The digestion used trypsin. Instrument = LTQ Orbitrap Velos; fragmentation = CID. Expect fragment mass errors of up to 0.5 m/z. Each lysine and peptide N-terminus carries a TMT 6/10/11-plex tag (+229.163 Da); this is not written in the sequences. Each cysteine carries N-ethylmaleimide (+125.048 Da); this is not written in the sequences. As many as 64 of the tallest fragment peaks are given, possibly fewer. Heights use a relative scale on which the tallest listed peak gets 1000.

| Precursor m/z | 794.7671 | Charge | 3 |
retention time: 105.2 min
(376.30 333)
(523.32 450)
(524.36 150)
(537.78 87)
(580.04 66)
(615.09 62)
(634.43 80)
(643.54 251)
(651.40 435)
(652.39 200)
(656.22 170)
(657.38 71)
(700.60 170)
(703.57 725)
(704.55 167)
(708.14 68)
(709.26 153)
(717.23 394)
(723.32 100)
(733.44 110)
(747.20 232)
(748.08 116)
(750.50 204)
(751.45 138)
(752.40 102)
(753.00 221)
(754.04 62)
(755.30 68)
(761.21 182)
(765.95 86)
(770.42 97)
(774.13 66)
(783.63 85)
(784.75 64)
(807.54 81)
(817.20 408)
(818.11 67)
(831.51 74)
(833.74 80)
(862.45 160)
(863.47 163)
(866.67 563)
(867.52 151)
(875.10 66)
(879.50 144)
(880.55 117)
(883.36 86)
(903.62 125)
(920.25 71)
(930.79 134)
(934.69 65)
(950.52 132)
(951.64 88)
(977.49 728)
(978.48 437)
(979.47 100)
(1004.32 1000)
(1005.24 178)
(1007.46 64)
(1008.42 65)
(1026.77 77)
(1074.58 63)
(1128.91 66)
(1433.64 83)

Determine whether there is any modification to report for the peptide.
No modification to report.

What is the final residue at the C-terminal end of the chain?
The residue is lysine (K).

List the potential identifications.
SVFGLEDPPGGFAEVQFK (0.99)

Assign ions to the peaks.
1004.32 (b17²⁺); 977.49 (b7); 703.57 (y11²⁺); 866.67 (b15²⁺); 523.32 (y2); 978.48 (b7 M+1); 651.40 (y3); 817.20 (b14²⁺); 717.23 (b12²⁺); 376.30 (y1); 643.54 (b11²⁺); 750.50 (y4); 652.39 (y3 M+1); 761.21 (y12²⁺); 862.45 (b6); 524.36 (y2 M+1); 879.50 (y5); 930.79 (b16²⁺); 950.52 (y6); 733.44 (b5); 951.64 (y6 M+1); 537.78 (b8²⁺); 1074.58 (b8); 615.09 (b10²⁺)

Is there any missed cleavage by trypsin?
The peptide contains none.